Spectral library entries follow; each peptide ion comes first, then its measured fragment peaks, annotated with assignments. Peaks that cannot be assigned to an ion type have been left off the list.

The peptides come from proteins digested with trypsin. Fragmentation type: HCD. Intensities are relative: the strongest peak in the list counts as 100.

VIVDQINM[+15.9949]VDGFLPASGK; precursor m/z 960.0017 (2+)
147.113: 3 y1, 169.097: 3 PA internal, 185.165: 19 a2, 186.123: 1 y2-H2O, 204.134: 6 y2, 213.160: 24 b2,
215.103: 3 VD internal, 216.098: 3 ASG internal, 244.093: 10 DQ internal, 256.129: 4 PAS internal, 262.085: 4 NM[+15.9949] internal, 291.166: 18 y3,
312.228: 4 b3, 320.124: 2 DGF internal, 343.162: 15 VDQ internal, 357.178: 3 DQI internal, 362.202: 7 y4, 427.254: 4 b4,
441.246: 7 y5-H2O, 442.237: 4 y5-NH3, 456.245: 9 IVDQ internal, 459.256: 100 y5, 555.315: 10 b5, 572.342: 11 y6,
650.388: 1 b6-H2O, 668.399: 4 b6, 719.410: 1 y7, 776.432: 18 y8, 782.440: 1 b7, 891.457: 30 y9,
911.465: 1 b8-H2O, 929.472: 6 b8, 990.528: 11 y10, 1028.551: 2 b9, 1187.603: 7 y12-CH4SO, 1251.603: 15 y12,
1300.697: 3 y13-CH4SO, 1364.690: 4 y13, 1607.778: 2 y15
How sure: 99%

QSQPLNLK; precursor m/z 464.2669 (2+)
147.112: 33 y1, 183.149: 4 PL-CO internal, 188.102: 3 a2, 198.087: 25 b2-H2O, 199.071: 20 b2-NH3, 200.139: 9 LN-CO internal,
211.143: 11 PL internal, 216.098: 16 b2, 228.135: 5 LN internal, 260.196: 20 y2, 292.691: 10 y5²⁺, 325.186: 41 PLN internal,
326.145: 20 b3-H2O, 327.129: 10 b3-NH3, 357.212: 9 y3-NH3, 374.239: 24 y3, 438.271: 13 PLNL internal, 455.261: 40 precursor-H2O²⁺,
487.323: 16 y4, 536.283: 5 b5-H2O, 584.375: 100 y5, 650.322: 25 b6-H2O, 695.408: 21 y6-NH3, 712.439: 4 y6
How sure: 99%

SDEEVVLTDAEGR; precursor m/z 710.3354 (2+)
175.072: 8 a2, 175.118: 5 y1, 201.122: 4 EV-CO internal, 203.066: 27 b2, 217.082: 2 TD internal, 229.117: 4 EV internal,
232.140: 15 y2, 241.082: 8 EE-H2O internal, 245.076: 6 DE internal, 259.092: 24 EE internal, 314.097: 6 b3-H2O, 332.108: 24 b3,
340.149: 4 EEV-H2O internal, 358.161: 9 EEV internal, 361.185: 4 y3, 374.119: 10 DEE internal, 432.220: 30 y4, 433.157: 5 a4,
443.141: 12 b4-H2O, 461.151: 35 b4, 532.226: 6 a5, 542.207: 8 b5-H2O, 547.246: 17 y5, 560.219: 22 b5,
648.293: 50 y6, 659.288: 5 b6, 743.367: 2 y7-H2O, 761.378: 79 y7, 842.433: 4 y8-H2O, 860.446: 100 y8,
959.514: 34 y9, 1088.563: 13 y10
How sure: 99%

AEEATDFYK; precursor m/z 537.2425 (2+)
147.113: 20 y1, 173.092: 100 a2, 183.076: 5 b2-H2O, 199.071: 11 TD-H2O internal, 201.086: 71 b2, 217.081: 5 TD internal,
241.081: 4 EE-H2O internal, 259.093: 3 EE internal, 270.108: 4 ATD-H2O internal, 283.144: 4 FY-CO internal, 288.117: 6 ATD internal, 292.166: 3 y2-H2O,
310.176: 35 y2, 311.139: 4 FY internal, 330.128: 6 b3, 364.149: 10 TDF internal, 417.163: 5 EATD internal, 457.244: 27 y3,
572.272: 19 y4, 673.317: 31 y5, 744.352: 38 y6, 855.384: 20 y7-H2O, 873.397: 59 y7, 984.422: 3 y8-H2O,
985.428: 4 y8-H2O isotope
How sure: 99%